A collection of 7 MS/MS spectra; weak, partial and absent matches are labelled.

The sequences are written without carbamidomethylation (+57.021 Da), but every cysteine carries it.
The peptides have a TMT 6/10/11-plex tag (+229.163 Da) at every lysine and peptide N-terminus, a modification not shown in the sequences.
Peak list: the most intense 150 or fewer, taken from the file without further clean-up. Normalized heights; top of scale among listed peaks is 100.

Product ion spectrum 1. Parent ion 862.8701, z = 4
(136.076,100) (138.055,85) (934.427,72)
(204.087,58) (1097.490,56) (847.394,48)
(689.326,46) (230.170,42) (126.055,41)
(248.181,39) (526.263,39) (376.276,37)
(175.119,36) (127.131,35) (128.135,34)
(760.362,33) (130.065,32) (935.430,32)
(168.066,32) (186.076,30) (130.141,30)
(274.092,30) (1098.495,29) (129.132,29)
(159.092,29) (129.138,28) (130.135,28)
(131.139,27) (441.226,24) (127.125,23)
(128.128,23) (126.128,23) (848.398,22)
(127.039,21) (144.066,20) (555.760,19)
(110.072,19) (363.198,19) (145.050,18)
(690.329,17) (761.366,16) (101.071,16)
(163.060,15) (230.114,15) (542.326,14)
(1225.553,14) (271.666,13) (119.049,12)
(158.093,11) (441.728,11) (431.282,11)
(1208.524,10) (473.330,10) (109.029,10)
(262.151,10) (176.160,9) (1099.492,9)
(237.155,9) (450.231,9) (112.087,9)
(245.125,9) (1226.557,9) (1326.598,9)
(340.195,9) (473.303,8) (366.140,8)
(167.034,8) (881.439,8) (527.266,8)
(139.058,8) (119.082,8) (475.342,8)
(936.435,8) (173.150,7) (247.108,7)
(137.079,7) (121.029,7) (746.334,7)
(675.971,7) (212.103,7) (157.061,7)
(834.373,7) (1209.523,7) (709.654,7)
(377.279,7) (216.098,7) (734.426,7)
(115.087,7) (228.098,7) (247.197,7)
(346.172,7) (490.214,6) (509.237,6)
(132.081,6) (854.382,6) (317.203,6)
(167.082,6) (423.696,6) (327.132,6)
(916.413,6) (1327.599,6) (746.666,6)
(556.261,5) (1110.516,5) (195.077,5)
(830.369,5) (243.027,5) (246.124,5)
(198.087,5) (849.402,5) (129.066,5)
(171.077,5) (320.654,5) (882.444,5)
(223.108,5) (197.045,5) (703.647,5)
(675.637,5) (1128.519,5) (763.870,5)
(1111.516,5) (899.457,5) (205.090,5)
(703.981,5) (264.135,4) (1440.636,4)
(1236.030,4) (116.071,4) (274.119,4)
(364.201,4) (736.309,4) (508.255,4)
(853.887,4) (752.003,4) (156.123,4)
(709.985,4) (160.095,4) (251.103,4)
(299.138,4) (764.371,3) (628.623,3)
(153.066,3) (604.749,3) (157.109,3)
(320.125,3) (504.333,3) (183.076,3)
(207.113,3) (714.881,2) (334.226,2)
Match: SRS(ph)HSDNDRPNCSWNTQYSSAYYTSR [0.95]
Identified fragments: immonium Y (136.076), y8 (934.427), y9 (1097.490), y7 (847.394), y5 (689.326), tag ion (230.170), y4 (526.263), y1 (175.119), reporter (127.131), reporter (128.135), y6 (760.362), y8 M+1 (935.430), reporter (130.141), y9 M+1 (1098.495), reporter (129.132), immonium W (159.092), reporter (129.138), reporter (130.135), reporter (131.139), b6-H3PO4++ (441.226), reporter (127.125), reporter (128.128), reporter (126.128), y7 M+1 (848.398), b8-H3PO4++ (555.760), immonium H (110.072), y3 (363.198), y5 M+1 (690.329), y6 M+1 (761.366), immonium Q (101.071), TQ internal (230.114), b3-H3PO4 (542.326), y10 (1225.553), b3-H3PO4++ (271.666), y1-NH3 (158.093), b6-H3PO4++ M+1 (441.728), y2 (262.151), y9 M+2 (1099.492), b2++ (237.155), immonium R-NH3 (112.087), y2-NH3 (245.125), y10 M+1 (1226.557), y11 (1326.598), b4-H3PO4++ (340.195), b2 (473.303), b6-H3PO4 (881.439), y4 M+1 (527.266), y8 M+2 (936.435), immonium Y M+1 (137.079), PN internal (212.103), NT internal (216.098), y3-NH3 (346.172), b6++ (490.214), y4-NH3 (509.237), b1 (317.203), b5-H2O++ (423.696), YY internal (327.132), y8-H2O (916.413), y11 M+1 (1327.599), b8-H3PO4++ M+1 (556.261), b8-H3PO4 (1110.516), y7-NH3 (830.369), SW-CO internal (246.124), NT-H2O internal (198.087), y7 M+2 (849.402), b3++ (320.654), b6-H3PO4 M+1 (882.444), YS-CO internal (223.108), b8-H3PO4 M+1 (1111.516), y12 (1440.636), SW internal (274.119), y3 M+1 (364.201), y4-H2O (508.255), immonium W M+1 (160.095), YS internal (251.103), YY-CO internal (299.138), b8++ (604.749), y1-H2O (157.109)

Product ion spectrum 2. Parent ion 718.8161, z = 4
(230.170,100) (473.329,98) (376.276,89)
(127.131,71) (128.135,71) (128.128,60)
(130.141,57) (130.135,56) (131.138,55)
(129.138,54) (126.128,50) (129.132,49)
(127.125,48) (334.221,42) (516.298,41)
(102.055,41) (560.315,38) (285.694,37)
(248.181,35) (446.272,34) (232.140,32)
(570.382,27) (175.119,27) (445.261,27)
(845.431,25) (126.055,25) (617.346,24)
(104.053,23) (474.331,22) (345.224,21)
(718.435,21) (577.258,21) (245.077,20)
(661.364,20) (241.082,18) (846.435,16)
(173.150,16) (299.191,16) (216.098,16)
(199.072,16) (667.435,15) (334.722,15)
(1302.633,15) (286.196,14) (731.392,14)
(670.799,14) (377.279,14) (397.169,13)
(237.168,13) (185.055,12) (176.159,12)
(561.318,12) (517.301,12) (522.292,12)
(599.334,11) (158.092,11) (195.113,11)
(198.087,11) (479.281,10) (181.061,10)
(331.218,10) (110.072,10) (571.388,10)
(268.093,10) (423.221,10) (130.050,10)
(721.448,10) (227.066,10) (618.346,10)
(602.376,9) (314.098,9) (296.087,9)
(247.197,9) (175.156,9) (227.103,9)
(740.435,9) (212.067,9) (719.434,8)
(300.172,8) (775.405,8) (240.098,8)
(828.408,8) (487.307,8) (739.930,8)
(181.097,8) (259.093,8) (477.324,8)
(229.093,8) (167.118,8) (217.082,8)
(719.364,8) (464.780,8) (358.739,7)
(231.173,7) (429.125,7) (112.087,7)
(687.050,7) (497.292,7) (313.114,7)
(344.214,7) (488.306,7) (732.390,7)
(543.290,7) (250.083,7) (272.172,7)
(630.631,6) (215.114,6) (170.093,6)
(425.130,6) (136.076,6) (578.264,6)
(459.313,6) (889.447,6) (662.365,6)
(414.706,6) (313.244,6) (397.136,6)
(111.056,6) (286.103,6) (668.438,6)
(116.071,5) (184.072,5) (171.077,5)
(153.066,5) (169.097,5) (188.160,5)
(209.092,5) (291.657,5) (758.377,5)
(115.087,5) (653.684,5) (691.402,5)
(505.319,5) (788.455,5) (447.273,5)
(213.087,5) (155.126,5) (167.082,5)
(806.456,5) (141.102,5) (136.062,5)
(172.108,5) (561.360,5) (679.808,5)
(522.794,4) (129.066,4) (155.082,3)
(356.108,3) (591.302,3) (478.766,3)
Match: none found

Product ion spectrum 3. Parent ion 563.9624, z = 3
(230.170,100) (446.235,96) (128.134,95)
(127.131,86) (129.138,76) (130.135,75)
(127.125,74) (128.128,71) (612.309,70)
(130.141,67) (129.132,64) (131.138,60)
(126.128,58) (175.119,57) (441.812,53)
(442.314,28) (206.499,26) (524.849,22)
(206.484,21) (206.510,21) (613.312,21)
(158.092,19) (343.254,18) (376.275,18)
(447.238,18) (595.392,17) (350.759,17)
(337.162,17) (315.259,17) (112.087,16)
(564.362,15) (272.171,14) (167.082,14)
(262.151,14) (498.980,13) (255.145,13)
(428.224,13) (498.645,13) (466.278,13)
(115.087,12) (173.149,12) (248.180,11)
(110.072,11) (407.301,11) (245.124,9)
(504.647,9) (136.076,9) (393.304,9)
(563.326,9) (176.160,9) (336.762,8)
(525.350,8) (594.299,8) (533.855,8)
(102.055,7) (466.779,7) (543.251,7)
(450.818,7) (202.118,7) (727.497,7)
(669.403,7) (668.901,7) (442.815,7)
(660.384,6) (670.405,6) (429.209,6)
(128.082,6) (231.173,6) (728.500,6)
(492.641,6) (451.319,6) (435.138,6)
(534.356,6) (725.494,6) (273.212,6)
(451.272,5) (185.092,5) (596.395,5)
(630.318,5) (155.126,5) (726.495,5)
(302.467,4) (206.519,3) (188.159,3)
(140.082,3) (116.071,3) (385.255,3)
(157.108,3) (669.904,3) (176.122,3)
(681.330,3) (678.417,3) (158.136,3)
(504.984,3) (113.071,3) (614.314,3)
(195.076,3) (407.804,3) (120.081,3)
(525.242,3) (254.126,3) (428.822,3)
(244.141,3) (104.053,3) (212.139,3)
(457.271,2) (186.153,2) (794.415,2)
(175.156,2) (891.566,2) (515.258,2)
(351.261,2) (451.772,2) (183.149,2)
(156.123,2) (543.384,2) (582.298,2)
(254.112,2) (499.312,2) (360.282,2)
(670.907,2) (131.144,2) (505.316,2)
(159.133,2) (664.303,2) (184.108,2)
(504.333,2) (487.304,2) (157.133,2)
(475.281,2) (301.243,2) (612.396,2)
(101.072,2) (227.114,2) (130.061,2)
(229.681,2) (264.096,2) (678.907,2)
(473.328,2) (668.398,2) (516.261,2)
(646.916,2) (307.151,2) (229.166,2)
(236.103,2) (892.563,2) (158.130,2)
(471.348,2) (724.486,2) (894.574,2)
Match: LKLS(ph)PS(ph)PSSR [0.98]
Identified fragments: tag ion (230.170), y4 (446.235), reporter (128.134), reporter (127.131), reporter (129.138), reporter (130.135), reporter (127.125), reporter (128.128), y6-H3PO4 (612.309), reporter (130.141), reporter (129.132), reporter (131.138), reporter (126.128), y1 (175.119), b4-H3PO4++ (441.812), b4-H3PO4++ M+1 (442.314), y6-H3PO4 M+1 (613.312), y1-NH3 (158.092), b1 (343.254), y4 M+1 (447.238), b2++ (350.759), a1 (315.259), immonium R-NH3 (112.087), y2 (262.151), y4-H2O (428.224), b3++ (407.301), y2-NH3 (245.124), b4-H3PO4++ M+2 (442.815), y4-NH3 (429.209), tag ion M+1 (231.173), y1-H2O (157.108), y1 M+1 (176.122), y6-H3PO4 M+2 (614.314), b3++ M+1 (407.804), y2-H2O (244.141), y5-H3PO4 (515.258), b2++ M+1 (351.261), reporter (131.144)

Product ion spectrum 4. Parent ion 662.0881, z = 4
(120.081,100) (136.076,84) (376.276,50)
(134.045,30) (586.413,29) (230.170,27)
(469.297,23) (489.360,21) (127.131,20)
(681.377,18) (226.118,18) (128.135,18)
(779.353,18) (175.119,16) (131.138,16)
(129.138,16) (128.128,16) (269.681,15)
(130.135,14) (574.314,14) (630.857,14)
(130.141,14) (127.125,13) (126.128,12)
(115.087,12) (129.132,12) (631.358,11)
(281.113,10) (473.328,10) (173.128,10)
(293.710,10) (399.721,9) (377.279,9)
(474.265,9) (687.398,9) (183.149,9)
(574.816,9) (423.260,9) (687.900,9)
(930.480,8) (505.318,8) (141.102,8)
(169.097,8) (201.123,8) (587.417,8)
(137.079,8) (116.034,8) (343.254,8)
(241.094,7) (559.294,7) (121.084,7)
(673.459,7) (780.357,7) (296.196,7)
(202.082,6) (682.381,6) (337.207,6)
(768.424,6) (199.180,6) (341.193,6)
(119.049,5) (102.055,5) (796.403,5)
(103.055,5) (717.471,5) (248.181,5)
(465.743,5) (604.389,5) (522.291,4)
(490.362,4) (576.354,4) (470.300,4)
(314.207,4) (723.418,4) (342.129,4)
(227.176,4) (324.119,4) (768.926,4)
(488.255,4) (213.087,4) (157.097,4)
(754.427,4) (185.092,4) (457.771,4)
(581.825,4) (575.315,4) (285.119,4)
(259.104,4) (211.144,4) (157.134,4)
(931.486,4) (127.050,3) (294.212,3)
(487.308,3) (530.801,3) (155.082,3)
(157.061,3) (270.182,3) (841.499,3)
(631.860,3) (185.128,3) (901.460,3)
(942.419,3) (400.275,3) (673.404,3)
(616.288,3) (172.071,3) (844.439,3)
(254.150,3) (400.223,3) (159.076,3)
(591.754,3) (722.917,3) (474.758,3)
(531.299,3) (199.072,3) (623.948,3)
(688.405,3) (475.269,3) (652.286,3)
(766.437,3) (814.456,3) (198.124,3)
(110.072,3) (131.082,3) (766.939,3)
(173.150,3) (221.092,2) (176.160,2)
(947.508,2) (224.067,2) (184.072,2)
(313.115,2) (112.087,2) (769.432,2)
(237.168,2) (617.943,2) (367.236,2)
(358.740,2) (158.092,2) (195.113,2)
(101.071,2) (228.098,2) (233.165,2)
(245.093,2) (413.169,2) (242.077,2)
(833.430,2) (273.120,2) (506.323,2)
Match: unidentified

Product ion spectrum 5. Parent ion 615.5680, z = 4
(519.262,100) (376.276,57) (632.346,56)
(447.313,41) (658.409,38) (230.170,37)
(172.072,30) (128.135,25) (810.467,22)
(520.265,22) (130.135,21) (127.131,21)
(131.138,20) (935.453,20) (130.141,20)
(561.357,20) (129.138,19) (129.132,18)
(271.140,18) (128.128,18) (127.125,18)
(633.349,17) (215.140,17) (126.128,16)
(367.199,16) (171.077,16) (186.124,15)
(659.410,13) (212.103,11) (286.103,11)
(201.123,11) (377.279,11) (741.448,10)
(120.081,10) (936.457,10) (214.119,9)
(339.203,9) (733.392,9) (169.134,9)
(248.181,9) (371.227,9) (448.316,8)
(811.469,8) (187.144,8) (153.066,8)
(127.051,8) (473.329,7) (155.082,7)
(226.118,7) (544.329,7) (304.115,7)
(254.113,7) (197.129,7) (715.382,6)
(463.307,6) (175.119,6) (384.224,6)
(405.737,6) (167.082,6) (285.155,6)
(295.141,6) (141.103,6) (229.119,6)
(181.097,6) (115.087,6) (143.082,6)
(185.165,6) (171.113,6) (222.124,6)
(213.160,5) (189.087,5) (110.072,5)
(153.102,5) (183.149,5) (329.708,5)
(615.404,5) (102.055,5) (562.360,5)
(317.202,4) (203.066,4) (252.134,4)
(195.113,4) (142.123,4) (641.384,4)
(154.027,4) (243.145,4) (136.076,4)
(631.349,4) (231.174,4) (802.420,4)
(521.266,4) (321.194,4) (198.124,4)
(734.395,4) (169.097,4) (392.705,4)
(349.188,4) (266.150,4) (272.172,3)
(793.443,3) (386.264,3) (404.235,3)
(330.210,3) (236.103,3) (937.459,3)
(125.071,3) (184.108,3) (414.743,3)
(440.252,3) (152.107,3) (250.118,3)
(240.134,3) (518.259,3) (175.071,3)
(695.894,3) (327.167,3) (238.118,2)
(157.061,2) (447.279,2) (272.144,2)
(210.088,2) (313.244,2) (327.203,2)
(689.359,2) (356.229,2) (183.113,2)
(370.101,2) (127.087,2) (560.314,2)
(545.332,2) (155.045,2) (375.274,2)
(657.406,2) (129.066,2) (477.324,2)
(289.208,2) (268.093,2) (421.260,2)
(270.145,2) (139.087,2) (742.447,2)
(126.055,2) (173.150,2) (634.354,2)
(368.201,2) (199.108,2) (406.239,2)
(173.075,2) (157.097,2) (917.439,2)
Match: not identified

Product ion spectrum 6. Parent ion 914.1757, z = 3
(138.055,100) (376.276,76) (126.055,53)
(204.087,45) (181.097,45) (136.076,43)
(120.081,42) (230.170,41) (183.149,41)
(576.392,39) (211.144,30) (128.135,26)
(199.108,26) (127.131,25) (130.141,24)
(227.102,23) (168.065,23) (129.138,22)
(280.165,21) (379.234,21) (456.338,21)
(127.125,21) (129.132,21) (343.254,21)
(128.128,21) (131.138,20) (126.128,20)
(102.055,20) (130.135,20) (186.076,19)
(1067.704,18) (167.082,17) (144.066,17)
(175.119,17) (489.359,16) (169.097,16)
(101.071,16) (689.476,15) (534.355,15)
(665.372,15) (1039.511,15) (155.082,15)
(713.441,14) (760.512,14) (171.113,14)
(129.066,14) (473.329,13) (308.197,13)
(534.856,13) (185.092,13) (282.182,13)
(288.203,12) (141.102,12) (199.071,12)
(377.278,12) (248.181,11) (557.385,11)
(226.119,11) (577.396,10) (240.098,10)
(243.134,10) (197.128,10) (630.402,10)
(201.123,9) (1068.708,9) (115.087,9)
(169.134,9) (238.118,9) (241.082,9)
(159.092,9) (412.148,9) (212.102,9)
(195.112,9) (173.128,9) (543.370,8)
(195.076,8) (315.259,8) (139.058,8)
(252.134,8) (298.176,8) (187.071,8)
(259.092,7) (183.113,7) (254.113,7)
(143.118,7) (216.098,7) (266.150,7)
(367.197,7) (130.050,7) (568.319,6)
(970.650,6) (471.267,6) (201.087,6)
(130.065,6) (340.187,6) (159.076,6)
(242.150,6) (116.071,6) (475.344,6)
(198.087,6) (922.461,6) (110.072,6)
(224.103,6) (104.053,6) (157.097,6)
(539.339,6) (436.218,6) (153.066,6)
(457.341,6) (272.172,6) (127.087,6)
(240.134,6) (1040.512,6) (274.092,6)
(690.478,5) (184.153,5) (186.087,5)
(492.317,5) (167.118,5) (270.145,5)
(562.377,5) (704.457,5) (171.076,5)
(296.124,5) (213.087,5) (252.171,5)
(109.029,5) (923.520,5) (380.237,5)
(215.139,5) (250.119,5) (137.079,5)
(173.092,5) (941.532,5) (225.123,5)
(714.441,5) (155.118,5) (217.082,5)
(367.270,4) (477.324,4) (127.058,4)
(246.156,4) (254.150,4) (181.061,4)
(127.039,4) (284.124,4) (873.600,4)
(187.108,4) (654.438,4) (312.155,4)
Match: LLSTS(ph)PMPTVSSYPPLAISLK [0.75] or LLST(ph)SPMPTVSSYPPLAISLK [0.20]
Identified fragments for the leading candidate: y1 (376.276), immonium Y (136.076), tag ion (230.170), y3 (576.392), reporter (128.135), reporter (127.131), reporter (130.141), reporter (129.138), PTV-H2O internal (280.165), PPLA internal (379.234), b2 (456.338), reporter (127.125), reporter (129.132), b1 (343.254), reporter (128.128), reporter (131.138), reporter (126.128), reporter (130.135), y8 (1067.704), y2 (489.359), y4 (689.476), y8++ (534.355), b7 (1039.511), b5-H3PO4 (713.441), y5 (760.512), PPL internal (308.197), y8++ M+1 (534.856), PLA internal (282.182), y1 M+1 (377.278), y3 M+1 (577.396), y8 M+1 (1068.708), b3 (543.370), a1 (315.259), PTV internal (298.176), y7 (970.650), YPPL internal (471.267), immonium M (104.053), b2 M+1 (457.341), b7 M+1 (1040.512), y4 M+1 (690.478), PPLAI internal (492.317), PPLA internal M+1 (380.237), immonium Y M+1 (137.079), b7-H3PO4 (941.532), b5-H3PO4 M+1 (714.441), y6 (873.600)

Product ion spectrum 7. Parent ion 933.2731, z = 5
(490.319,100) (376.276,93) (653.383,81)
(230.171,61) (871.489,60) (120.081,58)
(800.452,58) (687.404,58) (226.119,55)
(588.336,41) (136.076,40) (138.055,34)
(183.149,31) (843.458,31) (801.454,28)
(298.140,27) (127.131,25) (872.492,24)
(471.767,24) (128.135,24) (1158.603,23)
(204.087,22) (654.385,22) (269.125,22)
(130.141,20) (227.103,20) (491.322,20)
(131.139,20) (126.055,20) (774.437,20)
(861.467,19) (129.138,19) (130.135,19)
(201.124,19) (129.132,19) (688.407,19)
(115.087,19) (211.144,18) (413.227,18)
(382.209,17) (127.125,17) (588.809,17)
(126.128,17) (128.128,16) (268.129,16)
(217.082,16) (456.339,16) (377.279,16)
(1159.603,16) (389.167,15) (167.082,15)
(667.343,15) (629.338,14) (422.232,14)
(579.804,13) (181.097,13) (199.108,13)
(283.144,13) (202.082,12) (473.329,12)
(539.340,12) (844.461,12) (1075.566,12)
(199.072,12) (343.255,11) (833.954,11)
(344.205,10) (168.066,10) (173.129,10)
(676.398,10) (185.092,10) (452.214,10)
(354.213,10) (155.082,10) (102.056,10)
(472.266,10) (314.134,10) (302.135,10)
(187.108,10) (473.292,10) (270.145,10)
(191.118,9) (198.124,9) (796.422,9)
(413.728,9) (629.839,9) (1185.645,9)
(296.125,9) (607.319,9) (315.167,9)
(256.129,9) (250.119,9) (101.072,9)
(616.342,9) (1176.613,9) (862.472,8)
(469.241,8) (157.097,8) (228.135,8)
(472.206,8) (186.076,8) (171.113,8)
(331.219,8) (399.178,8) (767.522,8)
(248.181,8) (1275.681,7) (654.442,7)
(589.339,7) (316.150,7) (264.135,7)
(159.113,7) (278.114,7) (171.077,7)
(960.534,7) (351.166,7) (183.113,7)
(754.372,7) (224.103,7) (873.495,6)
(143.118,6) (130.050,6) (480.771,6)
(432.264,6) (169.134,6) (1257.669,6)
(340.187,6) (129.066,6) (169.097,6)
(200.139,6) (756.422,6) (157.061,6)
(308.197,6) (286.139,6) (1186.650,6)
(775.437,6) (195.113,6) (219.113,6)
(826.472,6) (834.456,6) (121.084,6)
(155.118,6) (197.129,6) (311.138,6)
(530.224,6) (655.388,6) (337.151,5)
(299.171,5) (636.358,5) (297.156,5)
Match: no peptide assigned

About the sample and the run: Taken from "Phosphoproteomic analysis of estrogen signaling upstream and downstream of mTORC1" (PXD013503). The sample was sourced from Homo sapiens. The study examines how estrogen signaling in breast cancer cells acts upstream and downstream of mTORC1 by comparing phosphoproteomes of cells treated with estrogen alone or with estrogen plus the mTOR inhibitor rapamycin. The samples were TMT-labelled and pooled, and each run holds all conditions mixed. What were the spectra measured on? Q Exactive.